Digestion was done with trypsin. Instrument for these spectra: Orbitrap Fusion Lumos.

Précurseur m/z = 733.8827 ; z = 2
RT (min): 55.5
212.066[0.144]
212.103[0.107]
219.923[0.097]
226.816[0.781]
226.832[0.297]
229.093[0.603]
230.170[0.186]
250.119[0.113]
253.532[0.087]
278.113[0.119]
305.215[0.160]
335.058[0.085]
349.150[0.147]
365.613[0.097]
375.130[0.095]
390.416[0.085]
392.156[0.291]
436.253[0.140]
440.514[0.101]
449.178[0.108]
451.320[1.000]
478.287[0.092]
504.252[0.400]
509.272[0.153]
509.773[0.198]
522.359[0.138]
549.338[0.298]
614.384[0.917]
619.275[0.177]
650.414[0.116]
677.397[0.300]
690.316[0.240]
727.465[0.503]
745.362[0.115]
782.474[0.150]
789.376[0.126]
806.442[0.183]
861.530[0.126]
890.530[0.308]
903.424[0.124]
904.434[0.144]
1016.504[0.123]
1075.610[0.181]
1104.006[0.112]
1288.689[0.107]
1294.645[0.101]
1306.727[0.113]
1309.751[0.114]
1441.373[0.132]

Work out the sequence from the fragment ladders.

The precursor m/z of 733.8827 at charge 2+ translates to a neutral mass of 1465.751 Da.

The y-ion series, read from the C-terminus, with a start of 19.018 (water plus a proton):
y1 451.320: +432.302 = K(+304.21)
y2 614.384: +163.064 = Y
y3 727.465: +113.081 = L/I
y4 890.530: +163.065 = Y
y6 1075.610: +185.080 = a gap (could be A + N, or G + Q, in either order)
Subtract the last y ion from the whole peptide (MH+): 391.15 = residues not identified by this step

The b series goes from the N-terminus, and its starting value is a proton (1.007):
b2 229.093: +228.086 = a gap (could be M + P, or N + N, in either order)
b3 392.156: +163.063 = Y
b4 449.178: +57.022 = G

b 449.178 plus y 890.530 differs from the neutral mass plus two protons by 128.06 = Q

Putting the steps together: <gap 228.086>YGQYLYK[TMTpro]. This is not a full sequence. Mass does not tell L from I, so L stands for either.

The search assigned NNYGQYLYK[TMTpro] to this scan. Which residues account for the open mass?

The gap of 228.086 is NN, calculated 228.086.
The whole peptide comes to 1465.753 Da, against 1465.751 measured.

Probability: 99%
Fragment annotation: 212.066 -> b(2)-17, 229.093 -> b(2), 305.215 -> tag ion, 349.150 -> internal-YGQ, 375.130 -> b(3)-17, 392.156 -> b(3), 449.178 -> b(4), 451.320 -> y(1), 614.384 -> y(2), 727.465 -> y(3), 890.530 -> y(4), 1075.610 -> y(6)